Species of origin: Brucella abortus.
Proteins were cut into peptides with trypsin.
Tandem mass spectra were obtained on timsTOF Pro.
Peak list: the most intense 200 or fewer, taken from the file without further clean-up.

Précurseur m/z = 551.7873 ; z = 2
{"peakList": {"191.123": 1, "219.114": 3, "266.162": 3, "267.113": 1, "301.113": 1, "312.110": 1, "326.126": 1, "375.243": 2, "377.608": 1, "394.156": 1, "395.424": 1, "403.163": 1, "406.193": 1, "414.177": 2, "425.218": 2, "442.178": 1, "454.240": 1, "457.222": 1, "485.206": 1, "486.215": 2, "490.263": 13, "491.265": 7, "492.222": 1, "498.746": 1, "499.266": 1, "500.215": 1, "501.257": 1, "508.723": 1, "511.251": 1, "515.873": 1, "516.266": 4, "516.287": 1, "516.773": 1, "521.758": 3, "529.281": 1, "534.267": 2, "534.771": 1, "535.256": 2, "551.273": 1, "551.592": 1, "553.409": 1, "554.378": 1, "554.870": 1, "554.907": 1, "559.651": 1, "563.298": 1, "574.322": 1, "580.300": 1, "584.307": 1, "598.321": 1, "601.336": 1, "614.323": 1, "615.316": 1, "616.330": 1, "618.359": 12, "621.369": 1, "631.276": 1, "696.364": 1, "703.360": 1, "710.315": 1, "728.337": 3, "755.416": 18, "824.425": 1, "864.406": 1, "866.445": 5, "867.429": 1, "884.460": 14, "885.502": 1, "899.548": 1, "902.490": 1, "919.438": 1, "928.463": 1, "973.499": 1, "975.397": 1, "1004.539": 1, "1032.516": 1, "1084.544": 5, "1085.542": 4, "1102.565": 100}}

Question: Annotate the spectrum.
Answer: 1102.57 parent+, 755.42 y6+, 884.46 y7+, 490.26 y4+, 618.36 y5+, 491.27 y4+ isotope, 866.45 y7-H2O+, 516.27 y8++, 219.11 b2+, 728.34 b6+, 414.18 int. FEH, 867.43 y7-NH3+, 601.34 y5-NH3+, 406.19 b7-H2O++

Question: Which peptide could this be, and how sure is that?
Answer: AFEHKDTVR (confidence 99%)

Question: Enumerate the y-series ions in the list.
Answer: y4, y5, y6, y7 and y8.

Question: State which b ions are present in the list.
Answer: b2 and b6.